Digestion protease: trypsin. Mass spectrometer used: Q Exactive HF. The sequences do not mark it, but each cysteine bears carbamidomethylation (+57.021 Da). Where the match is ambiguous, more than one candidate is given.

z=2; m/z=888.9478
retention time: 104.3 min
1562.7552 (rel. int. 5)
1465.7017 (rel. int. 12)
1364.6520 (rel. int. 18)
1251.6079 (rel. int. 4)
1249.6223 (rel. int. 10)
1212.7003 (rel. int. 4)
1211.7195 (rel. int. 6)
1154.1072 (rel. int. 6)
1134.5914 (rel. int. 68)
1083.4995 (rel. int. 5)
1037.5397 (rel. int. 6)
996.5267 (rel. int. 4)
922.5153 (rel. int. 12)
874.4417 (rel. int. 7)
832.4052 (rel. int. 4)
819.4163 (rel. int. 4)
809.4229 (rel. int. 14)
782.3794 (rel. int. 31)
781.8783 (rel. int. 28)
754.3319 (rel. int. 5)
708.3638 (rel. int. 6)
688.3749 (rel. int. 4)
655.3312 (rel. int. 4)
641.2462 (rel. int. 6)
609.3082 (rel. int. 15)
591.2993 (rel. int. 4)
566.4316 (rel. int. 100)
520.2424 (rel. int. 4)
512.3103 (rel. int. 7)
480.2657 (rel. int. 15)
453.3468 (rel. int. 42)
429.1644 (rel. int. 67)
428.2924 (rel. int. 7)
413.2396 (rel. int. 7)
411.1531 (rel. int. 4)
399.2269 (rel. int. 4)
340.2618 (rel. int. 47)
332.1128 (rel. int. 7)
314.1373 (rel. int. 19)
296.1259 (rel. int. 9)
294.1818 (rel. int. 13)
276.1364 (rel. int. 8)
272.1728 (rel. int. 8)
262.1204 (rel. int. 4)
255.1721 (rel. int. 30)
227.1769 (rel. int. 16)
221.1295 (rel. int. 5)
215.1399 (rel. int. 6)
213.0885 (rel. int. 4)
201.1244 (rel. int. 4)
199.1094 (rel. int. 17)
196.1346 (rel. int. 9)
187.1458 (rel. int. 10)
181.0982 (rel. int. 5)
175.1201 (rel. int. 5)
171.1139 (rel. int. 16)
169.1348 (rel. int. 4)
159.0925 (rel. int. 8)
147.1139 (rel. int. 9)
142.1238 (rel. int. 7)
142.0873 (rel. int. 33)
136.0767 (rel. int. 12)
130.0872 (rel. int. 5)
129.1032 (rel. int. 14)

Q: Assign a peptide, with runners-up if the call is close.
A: LTPTDDPDLTVEWFK [almost certain, 99%]

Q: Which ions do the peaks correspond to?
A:
147.1139 y1
294.1818 y2
480.2657 y3
609.3082 y4
809.4229 y6
922.5153 y7
1037.5397 y8
1134.5914 y9
1249.6223 y10
1364.6520 y11
1465.7017 y12
1562.7552 y13
781.8783 y13++
832.4052 y14++
215.1399 b2
413.2396 b4
129.1032 y1-H2O
130.0872 y1-NH3
591.2993 y4-H2O
187.1458 a2
296.1259 int PTD-H2O
314.1373 int PTD
332.1128 int TDD
429.1644 int PTDD
641.2462 int PTDDPD
655.3312 int PDLTVE
159.0925 imm(W)
782.3794 y13++ M+1

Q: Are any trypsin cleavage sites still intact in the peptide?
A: None present.

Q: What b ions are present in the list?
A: b2 and b4.

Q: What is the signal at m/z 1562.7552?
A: At m/z 1562.7552: y13, corresponding to the last 13 residues (PTDDPDLTVEWFK), charge 1+.

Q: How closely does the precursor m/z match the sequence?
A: Since the calculated m/z is 888.9382, the error works out to +10.8 ppm.